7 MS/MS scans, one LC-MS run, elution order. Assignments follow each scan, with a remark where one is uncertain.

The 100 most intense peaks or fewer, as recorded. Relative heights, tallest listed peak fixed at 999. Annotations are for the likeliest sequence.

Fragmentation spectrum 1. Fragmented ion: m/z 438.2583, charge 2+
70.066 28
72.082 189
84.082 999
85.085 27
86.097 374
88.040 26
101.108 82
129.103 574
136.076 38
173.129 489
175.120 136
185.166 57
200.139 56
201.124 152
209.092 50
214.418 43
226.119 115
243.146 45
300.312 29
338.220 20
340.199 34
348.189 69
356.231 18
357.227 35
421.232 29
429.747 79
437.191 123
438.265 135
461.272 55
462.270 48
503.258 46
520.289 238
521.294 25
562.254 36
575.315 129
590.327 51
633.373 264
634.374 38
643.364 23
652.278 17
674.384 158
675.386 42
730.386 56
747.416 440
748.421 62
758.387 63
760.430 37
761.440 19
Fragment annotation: 175.12 = y1+ +R | 357.23 = y3+ +S[-18.0106]I | 520.29 = y4+ +Y | 633.37 = y5+ +I | 747.42 = y6+ +N | 243.15 = b2+ +KN | 356.23 = b3+ +I | 340.20 = y3-NH3+ | 503.26 = y4-NH3+ | 730.39 = y6-NH3+ | 226.12 = b2-NH3+ | 338.22 = b3-H2O+ | 101.11 = a1+ | 429.75 = p-NH3++ | 84.08 = imm. K-NH3 | 86.10 = imm. L/I | 136.08 = imm. Y | 85.09 = imm. K-NH3 M+1 | 521.29 = y4+ M+1 | 634.37 = y5+ M+1 | 748.42 = y6+ M+1
Top candidate: KNIYS[-18.0106]IR
Assignment confidence: 90%
Source protein: Immunoglobulin G-binding protein A (spa, P38507) | Location: 4-10 | Neutral mass: 874.502 Da

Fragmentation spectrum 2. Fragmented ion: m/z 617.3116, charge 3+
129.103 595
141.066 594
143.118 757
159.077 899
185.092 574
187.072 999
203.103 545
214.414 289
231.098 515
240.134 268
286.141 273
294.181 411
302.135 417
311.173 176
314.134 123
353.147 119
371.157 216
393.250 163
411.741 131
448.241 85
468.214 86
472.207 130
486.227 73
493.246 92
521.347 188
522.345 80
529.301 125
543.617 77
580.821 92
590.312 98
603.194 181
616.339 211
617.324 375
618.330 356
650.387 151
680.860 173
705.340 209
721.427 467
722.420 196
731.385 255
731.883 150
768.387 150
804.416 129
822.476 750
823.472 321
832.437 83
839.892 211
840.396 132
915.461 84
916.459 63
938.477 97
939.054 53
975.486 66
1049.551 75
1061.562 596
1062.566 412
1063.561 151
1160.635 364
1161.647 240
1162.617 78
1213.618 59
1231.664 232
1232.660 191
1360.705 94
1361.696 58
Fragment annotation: 294.18 = y2+ +FK | 393.25 = y3+ +V | 521.35 = y4+ +K | 650.39 = y5+ +E | 721.43 = y6+ +A | 822.48 = y7+ +T | 411.74 = y7++ | 1061.56 = y10+ +D[-18.0106]AA | 1160.64 = y11+ +V | 580.82 = y11++ | 1231.66 = y12+ +A | 1360.71 = y13+ +E | 680.86 = y13++ | 731.39 = y14++ +T | 832.44 = y16++ +TT | 187.07 = b2+ +GE | 129.10 = y1-H2O+ | 371.16 = b4-H2O+ | 472.21 = b5-H2O+ | 159.08 = a2+ | 185.09 = internal TT-H2O | 203.10 = internal TT | 231.10 = internal ET | 302.14 = internal TEA | 522.35 = y4+ M+1 | 731.88 = y14++ M+1 | 823.47 = y7+ M+1 | 1062.57 = y10+ M+1 | 1063.56 = y10+ M+2 | 1161.65 = y11+ M+1 | 1232.66 = y12+ M+1
Top candidate: GETTTEAVD[-18.0106]AATAEKVFK
Assignment confidence: 85%
Not ruled out: another sequence or form [15%]
Source protein: Immunoglobulin G-binding protein G (spg, P06654) | Location: 240-257 | Neutral mass: 1848.913 Da

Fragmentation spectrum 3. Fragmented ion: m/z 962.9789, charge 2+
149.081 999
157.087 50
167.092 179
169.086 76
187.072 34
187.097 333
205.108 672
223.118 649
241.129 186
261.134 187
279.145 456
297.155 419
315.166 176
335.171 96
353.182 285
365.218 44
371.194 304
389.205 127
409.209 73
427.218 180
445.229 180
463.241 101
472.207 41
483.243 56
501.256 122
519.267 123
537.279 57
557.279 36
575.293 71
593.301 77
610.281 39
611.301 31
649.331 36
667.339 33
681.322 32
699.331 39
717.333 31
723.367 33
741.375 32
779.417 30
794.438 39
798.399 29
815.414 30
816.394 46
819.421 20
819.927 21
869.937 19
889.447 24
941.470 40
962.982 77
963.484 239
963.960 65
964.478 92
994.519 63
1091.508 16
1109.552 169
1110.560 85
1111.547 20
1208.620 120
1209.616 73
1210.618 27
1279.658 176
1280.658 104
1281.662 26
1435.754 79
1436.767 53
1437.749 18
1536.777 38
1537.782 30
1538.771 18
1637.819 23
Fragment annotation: 365.22 = y3+ +AFK | 794.44 = y7+ | 994.52 = y9+ +AE | 1109.55 = y10+ +D | 1208.62 = y11+ +V | 1279.66 = y12+ +A | 1435.75 = y13+ +K[+27.9949] | 1536.78 = y14+ +T | 1637.82 = y15+ +T | 819.42 = y15++ | 869.94 = y16++ +T | 187.07 = b2+ +GE | 717.33 = b7+ | 816.39 = b8+ +V | 472.21 = b5-H2O+ | 699.33 = b7-H2O+ | 798.40 = b8-H2O+ | 962.98 = p++ | 819.93 = y15++ M+1 | 1110.56 = y10+ M+1 | 1209.62 = y11+ M+1 | 1210.62 = y11+ M+2 | 1280.66 = y12+ M+1 | 1281.66 = y12+ M+2 | 1436.77 = y13+ M+1 | 1537.78 = y14+ M+1
Top candidate: GETTTK[+27.9949]AVDAETAEKAFK
Assignment confidence: 40%
Not ruled out: another sequence or form [60%]
Neutral mass: 1923.943 Da

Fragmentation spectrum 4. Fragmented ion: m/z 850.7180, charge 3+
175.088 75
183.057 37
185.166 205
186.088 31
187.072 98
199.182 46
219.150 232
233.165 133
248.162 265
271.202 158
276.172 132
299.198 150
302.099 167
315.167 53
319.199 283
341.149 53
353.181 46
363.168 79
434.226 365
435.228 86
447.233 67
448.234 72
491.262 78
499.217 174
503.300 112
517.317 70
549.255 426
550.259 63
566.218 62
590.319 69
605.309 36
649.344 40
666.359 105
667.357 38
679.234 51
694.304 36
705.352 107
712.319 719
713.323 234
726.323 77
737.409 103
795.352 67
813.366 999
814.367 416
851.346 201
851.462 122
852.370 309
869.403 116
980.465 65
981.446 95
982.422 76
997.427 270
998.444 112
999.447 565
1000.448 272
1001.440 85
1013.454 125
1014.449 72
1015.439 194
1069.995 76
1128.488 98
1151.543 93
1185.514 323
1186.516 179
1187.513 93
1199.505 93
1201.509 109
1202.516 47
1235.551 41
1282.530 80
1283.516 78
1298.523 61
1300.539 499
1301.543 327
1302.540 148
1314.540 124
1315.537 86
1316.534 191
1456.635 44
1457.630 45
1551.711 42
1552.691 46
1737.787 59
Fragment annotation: none made
Top candidate: no confident match
Neutral mass: 2549.132 Da

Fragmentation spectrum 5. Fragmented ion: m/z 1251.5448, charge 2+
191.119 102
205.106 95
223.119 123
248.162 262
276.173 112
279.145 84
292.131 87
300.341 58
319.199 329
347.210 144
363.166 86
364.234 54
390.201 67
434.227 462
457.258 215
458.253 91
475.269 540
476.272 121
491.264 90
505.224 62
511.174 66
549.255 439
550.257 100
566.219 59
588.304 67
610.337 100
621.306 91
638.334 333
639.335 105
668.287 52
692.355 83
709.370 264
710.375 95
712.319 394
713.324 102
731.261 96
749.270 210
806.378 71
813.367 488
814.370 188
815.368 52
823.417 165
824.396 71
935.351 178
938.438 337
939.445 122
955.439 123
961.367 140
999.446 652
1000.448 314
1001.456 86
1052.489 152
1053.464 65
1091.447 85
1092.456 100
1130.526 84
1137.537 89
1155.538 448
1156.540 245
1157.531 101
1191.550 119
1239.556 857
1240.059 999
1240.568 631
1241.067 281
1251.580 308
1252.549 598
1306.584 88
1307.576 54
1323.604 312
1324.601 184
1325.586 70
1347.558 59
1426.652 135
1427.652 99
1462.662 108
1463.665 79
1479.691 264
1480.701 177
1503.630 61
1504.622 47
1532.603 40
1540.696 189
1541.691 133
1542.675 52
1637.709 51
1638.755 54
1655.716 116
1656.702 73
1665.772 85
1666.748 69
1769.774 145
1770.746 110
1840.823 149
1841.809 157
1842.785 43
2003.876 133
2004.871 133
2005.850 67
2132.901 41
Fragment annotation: 248.16 = y2+ +TK | 319.20 = y3+ +A | 434.23 = y4+ +D | 549.26 = y5+ +D | 712.32 = y6+ +Y | 813.37 = y7+ +T | 999.45 = y8+ +W | 1155.54 = y10+ +GV | 1426.65 = y13+ +GVD | 1540.70 = y14+ +N | 347.21 = b3+ +AFK | 475.27 = b4+ +Q | 638.33 = b5+ +Y | 709.37 = b6+ +A | 823.42 = b7+ +N | 1347.56 = b12+ | 1092.46 = b19++ | 1137.54 = y10-H2O+ | 457.26 = b4-H2O+ | 621.31 = b5-NH3+ | 191.12 = a2+ | 610.34 = a5+ | 276.17 = internal FK | 292.13 = internal QY | 363.17 = internal QYA | 491.26 = internal KQYA | 476.27 = b4+ M+1 | 550.26 = y5+ M+1 | 639.34 = b5+ M+1 | 710.38 = b6+ M+1 | 713.32 = y6+ M+1 | 814.37 = y7+ M+1 | 815.37 = y7+ M+2 | 1000.45 = y8+ M+1 | 1001.46 = y8+ M+2 | 1156.54 = y10+ M+1 | 1427.65 = y13+ M+1 | 1541.69 = y14+ M+1
Top candidate: AFKQYANDNGVDGVWTYDDATK plus an aluminium ion in place of three protons (+23.958 Da), site not determined
Assignment confidence: 90%
Source protein: Immunoglobulin G-binding protein G (spg, P06654) | Location: 325-346 | Neutral mass: 2501.075 Da

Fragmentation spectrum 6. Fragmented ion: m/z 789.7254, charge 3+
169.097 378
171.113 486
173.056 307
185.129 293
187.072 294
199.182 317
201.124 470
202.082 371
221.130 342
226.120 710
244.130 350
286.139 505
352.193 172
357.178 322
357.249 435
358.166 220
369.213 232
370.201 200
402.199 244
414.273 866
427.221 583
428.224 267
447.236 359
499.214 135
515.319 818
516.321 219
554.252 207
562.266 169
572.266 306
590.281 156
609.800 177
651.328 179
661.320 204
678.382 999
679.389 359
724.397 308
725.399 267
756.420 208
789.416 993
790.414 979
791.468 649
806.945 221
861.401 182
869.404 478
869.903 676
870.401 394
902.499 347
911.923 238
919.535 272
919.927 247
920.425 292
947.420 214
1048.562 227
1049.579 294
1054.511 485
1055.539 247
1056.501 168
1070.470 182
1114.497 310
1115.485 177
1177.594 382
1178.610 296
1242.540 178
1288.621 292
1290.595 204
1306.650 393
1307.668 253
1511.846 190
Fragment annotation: 357.25 = y3+ +PLK | 414.27 = y4+ +G | 515.32 = y5+ +T | 678.38 = y6+ +Y | 791.47 = y7+ +L | 919.54 = y8+ +Q | 1048.56 = y9+ +E | 1177.59 = y10+ +E | 1306.65 = y11+ +E | 201.12 = b2+ +IS | 402.20 = b4+ +NS | 590.28 = b6+ +ST | 947.42 = b9+ +IDE | 902.50 = y8-NH3+ | 1288.62 = y11-H2O+ | 572.27 = b6-H2O+ | 369.21 = internal TGPL | 516.32 = y5+ M+1 | 679.39 = y6+ M+1
Top candidate: ISNSSTIDEIEEEQLYTGPLK as its M+1 isotope
Assignment confidence: 99%
Source protein: DNA repair protein RAD51 homolog (PF3D7_1107400, Q8IIS8) | Location: 14-34 | Neutral mass: 2366.154 Da (M+1 peak)

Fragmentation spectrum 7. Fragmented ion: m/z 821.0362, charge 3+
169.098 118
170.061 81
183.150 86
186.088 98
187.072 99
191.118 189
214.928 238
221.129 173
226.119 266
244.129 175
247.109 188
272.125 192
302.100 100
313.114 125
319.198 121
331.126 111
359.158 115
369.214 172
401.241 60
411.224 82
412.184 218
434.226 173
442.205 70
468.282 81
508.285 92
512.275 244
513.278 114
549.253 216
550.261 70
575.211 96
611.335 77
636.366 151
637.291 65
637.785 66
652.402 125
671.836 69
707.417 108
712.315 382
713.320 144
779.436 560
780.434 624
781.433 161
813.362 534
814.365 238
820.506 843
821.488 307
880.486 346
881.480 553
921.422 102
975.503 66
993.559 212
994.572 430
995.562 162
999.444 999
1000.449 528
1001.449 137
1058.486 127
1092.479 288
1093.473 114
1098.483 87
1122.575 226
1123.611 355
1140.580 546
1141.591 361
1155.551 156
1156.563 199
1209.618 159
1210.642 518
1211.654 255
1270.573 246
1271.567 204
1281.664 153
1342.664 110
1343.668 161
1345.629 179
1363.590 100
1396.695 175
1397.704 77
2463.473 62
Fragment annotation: 319.20 = y3+ +ATK | 434.23 = y4+ +D | 549.25 = y5+ +D | 712.32 = y6+ +Y | 813.36 = y7+ +T | 999.44 = y8+ +W | 1155.55 = y10+ +GV | 1270.57 = y11+ +D | 921.42 = b8+ | 1092.48 = b10+ +NG | 1363.59 = b13+ +VDG | 1098.48 = b20-H2O++ | 191.12 = a2+ | 272.13 = internal GVD | 302.10 = internal DDA | 550.26 = y5+ M+1 | 713.32 = y6+ M+1 | 814.37 = y7+ M+1 | 1000.45 = y8+ M+1 | 1001.45 = y8+ M+2 | 1093.47 = b10+ M+1 | 1156.56 = y10+ M+1 | 1271.57 = y11+ M+1
Top candidate: AFKQ[-17.0265]YANDNGVDGVWTYDDATK
Assignment confidence: 35%
Not ruled out: AFKQYAN[-17.0265]DNGVDGVWTYDDATK [30%]; AFKQYANDN[-17.0265]GVDGVWTYDDATK [5%]; another sequence or form [30%]
The peaks do not settle the modification site.
Neutral mass: 2460.087 Da

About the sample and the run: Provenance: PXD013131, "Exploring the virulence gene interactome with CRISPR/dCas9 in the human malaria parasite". Origin (species): Plasmodium falciparum 3D7. Formaldehyde cross-linked ring-stage parasites, nuclear chromatin sonicated, anti-HA immunoprecipitation of dCas9-3HA, on-bead trypsin/LysC digestion, C18 StageTip desalting; nanoLC-MS/MS data-dependent label-free on Q Exactive HF-X. Sample details: strain: 3D7. Digest: trypsin. Spectra from Q Exactive HF-X, fragmentation method HCD.